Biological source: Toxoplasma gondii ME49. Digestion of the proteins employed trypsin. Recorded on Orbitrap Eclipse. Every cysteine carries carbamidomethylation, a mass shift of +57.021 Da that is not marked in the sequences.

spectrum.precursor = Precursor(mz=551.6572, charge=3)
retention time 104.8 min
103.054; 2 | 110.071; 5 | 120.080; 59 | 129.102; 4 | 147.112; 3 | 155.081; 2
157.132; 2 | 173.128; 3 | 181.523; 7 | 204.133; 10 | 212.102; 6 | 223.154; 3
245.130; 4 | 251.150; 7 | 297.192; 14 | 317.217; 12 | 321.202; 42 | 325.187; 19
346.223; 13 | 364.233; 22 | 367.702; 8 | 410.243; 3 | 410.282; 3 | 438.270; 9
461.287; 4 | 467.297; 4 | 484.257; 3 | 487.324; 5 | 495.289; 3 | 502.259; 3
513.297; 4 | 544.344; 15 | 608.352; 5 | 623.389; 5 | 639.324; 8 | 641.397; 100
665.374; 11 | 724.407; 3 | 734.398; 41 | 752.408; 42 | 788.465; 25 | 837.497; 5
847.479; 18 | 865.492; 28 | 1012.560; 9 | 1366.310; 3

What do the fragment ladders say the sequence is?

Precursor m/z = 551.6572, charge = 3+, neutral mass = 1651.950 Da.

y series read C-terminus first; origin at water plus a proton (19.018):
y1 147.112: +128.094 = K
y2 204.133: +57.021 = G
y3 317.217: +113.084 = L/I
y5 487.324: +170.107 = tentatively A + V, or G + L/I, order unknown
y6 544.344: +57.020 = G
y7 641.397: +97.053 = P
y8 788.465: +147.068 = F
MH+ exceeds the last y ion by 864.49, corresponding to a stretch that the mass alone does not identify

b fragments, read from the N-terminus, starting with one proton (1.007):
b2 251.150: +250.143 = tentatively H + L/I, order unknown
b3 364.233: +113.083 = L/I
b4 461.287: +97.054 = P
b5 608.352: +147.065 = F
b6 665.374: +57.022 = G
b7 752.408: +87.034 = S
b8 865.492: +113.084 = L/I
b9 1012.560: +147.068 = F

These steps get as far as [250.143]LPFGSLFPG[170.107]LGK, leaving the gaps open. L = Leu or Ile.

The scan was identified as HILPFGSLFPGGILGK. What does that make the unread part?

HI weighs 250.143, for the gap of 250.143.
GI weighs 170.106, for the gap of 170.107.
Calculated mass 1651.945 Da; observed 1651.950 Da.

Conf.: firm, 99%
Fragment annotation: 110.071 (imm(H)) | 120.080 (imm(F)) | 129.102 (y1-H2O) | 147.112 (y1) | 155.081 (int(PG)) | 204.133 (y2) | 212.102 (int(PGG)) | 223.154 (a2) | 245.130 (int(PF)) | 251.150 (b2) | 317.217 (y3) | 321.202 (y7^2) | 325.187 (int(PGGI)) | 346.223 (b3-H2O) | 364.233 (b3) | 367.702 (b7-H2O^2) | 438.270 (int(PGGIL)) | 461.287 (b4) | 487.324 (y5) | 495.289 (int(PGGILG)) | 544.344 (y6) | 608.352 (b5) | 641.397 (y7) | 665.374 (b6) | 734.398 (b7-H2O) | 752.408 (b7) | 788.465 (y8) | 837.497 (a8) | 847.479 (b8-H2O) | 865.492 (b8) | 1012.560 (b9)